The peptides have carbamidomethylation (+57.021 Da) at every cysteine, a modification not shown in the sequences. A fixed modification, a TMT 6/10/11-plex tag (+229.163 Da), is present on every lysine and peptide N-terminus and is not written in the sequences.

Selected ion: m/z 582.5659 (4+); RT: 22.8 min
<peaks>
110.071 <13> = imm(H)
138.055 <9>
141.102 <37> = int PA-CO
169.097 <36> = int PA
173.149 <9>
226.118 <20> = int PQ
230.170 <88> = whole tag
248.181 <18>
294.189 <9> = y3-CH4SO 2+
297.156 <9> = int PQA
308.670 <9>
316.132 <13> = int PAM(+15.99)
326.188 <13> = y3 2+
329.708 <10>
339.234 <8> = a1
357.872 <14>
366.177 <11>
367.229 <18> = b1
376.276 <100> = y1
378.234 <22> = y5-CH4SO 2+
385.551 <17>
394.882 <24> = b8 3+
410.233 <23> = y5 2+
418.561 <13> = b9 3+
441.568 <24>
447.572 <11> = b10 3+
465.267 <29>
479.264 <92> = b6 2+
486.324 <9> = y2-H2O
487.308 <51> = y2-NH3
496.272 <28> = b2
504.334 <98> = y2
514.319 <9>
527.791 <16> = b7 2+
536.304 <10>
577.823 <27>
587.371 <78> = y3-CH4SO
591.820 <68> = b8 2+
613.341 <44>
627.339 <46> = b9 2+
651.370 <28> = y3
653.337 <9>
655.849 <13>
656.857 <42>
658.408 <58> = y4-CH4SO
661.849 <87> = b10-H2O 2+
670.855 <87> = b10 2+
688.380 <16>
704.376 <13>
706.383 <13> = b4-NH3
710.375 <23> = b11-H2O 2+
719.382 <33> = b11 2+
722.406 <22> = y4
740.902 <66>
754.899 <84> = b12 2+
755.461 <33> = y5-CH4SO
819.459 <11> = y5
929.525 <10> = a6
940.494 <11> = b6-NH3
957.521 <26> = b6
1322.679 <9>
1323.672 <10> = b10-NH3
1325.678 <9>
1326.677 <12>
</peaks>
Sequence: HEARPHPQASPAPAM(+15.99)QK - 99%
Chemical formula: C95[13C]8H165N29[15N]2O28S; Organism: Mus musculus; Order not shown by the fragments: A3-H6

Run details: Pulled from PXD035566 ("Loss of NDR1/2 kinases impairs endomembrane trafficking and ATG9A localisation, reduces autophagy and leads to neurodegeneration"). Sample origin: Mus musculus. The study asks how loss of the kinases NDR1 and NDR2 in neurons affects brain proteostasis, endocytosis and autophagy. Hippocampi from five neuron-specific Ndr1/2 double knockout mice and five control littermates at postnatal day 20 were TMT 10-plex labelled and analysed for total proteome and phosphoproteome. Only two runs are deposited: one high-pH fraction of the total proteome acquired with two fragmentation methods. Digestion was done with trypsin. Fragmentation: HCD; instrument: Orbitrap Eclipse.